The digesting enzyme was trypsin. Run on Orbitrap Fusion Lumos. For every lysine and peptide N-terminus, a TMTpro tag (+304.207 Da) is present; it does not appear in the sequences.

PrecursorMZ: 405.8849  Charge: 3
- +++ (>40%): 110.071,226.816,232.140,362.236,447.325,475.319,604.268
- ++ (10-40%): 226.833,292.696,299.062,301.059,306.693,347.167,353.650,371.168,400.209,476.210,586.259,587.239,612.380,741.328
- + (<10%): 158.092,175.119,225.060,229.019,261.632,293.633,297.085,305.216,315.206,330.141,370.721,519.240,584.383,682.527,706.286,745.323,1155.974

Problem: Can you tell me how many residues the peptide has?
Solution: It contains 8 residues.

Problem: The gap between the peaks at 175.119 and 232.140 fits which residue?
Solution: The interval measures 57.021 and matches glycine (G), residue mass 57.021.

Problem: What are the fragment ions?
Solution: 175.119 [y1 +R]; 232.140 [y2 +G]; 347.167 [y3 +D]; 476.210 [y4 +E]; 604.268 [y5 +Q]; 741.328 [y6 +H]; 371.168 [y6(2+)]; 362.236 [b1 +G]; 475.319 [b2 +L]; 612.380 [b3 +H]; 306.693 [b3(2+)]; 370.721 [b4(2+) +Q]; 158.092 [y1-NH3]; 330.141 [y3-NH3]; 586.259 [y5-H2O]; 587.239 [y5-NH3]; 293.633 [y5-H2O(2+)]; 447.325 [a2]; 584.383 [a3]; 400.209 [prec-NH3(3+)]; 110.071 [Imm-H]; 305.216 [whole tag]

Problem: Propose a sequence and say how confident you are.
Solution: GLHQEDGR (99%)